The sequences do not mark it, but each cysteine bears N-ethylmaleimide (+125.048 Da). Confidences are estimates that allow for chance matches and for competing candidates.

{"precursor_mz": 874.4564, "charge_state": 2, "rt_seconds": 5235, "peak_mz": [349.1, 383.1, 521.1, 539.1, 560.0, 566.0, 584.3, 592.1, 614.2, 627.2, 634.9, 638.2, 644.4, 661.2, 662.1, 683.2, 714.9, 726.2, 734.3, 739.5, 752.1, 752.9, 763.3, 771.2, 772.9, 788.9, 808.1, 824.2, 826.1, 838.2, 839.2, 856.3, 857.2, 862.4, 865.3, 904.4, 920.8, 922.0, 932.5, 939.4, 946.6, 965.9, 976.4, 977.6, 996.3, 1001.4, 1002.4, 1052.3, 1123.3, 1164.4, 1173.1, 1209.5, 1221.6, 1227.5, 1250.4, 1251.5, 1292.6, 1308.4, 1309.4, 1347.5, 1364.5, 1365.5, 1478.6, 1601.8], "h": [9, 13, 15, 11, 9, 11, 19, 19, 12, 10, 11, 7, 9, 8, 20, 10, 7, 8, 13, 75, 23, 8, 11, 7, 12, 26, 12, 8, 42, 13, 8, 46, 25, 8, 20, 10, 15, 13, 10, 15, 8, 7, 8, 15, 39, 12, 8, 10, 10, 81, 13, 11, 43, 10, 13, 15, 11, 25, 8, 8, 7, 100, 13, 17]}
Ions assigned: 349.1 is y3; 383.1 is b4; 521.1 is y5; 566.0 is b7-H2O; 584.3 is b7; 592.1 is y6; 683.2 is y15++; 734.3 is b9-H2O; 739.5 is y7 or y16++; 752.1 is b9; 826.1 is y8; 865.3 is precursor-H2O++; 904.4 is b11-H2O; 939.4 is y9; 996.3 is y10; 1164.4 is y12; 1209.5 is b14-H2O; 1221.6 is y13; 1227.5 is b14; 1308.4 is y14; 1309.4 is y14 iso1; 1347.5 is y15-H2O; 1365.5 is y15; 1478.6 is y16; 1601.8 is b18
Peptide call: VAVIGSGPAGLSFAGDMAK
Conf.: 99%
Modified residues: none | Calculated mass: 1746.8975 Da | Precursor mass error: +0.5 ppm | Cleavages seen: 12 of 18 | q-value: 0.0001

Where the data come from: The sample was digested using trypsin. Tandem mass spectra were obtained on Orbitrap Fusion Lumos by means of CID fragmentation. Fragment tolerance: 0.5 m/z.